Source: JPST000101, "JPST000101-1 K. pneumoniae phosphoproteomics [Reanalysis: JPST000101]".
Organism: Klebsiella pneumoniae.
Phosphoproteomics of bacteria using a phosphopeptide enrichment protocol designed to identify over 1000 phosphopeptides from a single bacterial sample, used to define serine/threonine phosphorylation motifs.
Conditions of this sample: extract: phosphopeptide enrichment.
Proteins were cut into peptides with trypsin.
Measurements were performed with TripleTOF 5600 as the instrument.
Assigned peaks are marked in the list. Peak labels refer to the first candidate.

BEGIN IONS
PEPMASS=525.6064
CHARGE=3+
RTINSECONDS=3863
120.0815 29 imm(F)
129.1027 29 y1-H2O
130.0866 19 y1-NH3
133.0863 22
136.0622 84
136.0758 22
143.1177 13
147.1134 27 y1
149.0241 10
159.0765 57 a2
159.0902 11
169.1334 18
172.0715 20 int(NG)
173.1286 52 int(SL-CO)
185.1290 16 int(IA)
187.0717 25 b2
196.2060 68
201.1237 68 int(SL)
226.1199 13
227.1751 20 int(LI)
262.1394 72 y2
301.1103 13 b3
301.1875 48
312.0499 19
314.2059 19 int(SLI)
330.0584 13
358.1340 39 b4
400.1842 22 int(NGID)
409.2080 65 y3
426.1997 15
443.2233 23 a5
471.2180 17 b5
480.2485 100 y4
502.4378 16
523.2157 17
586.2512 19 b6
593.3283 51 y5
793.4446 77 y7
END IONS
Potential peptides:
1. DANGIDPVSLIAFDK - 99%
Modifications: none | Chemical formula: C70H111N17O24 | Explained intensity: 69% | Bond coverage: 11 of 14 | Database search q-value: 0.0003 | From protein: Large ribosomal subunit protein uL4 (rplD, A6TEX1) | Location: 171-185 | Neutral mass: 1573.797 Da